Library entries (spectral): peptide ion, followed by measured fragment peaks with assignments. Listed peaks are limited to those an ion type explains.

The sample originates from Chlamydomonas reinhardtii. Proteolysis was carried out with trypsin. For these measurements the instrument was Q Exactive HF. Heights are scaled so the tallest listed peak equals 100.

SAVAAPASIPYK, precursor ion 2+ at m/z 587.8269
129.1022 : 8 [y1-H2O]
310.1749 : 6 [y2]
329.1821 : 7 [b4]
388.2199 : 6 [y7^2+]
407.2282 : 63 [y3]
607.3415 : 7 [y5]
775.4352 : 100 [y7]
846.4611 : 23 [y8]
917.4985 : 39 [y9]
P(correct): 0.99

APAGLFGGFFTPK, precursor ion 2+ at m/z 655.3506
120.0807 : 2 [immonium F]
129.1024 : 2 [y1-H2O]
141.1024 : 5 [a2]
147.1134 : 2 [y1]
169.0968 : 8 [b2]
226.1184 : 7 [internal PAG]
240.1343 : 5 [b3]
244.1660 : 8 [y2]
297.1532 : 4 [b4]
345.2110 : 4 [y3]
753.3880 : 31 [y7]
900.4606 : 80 [y8]
1070.5632 : 100 [y10]
1141.5969 : 57 [y11]
P(correct): 0.99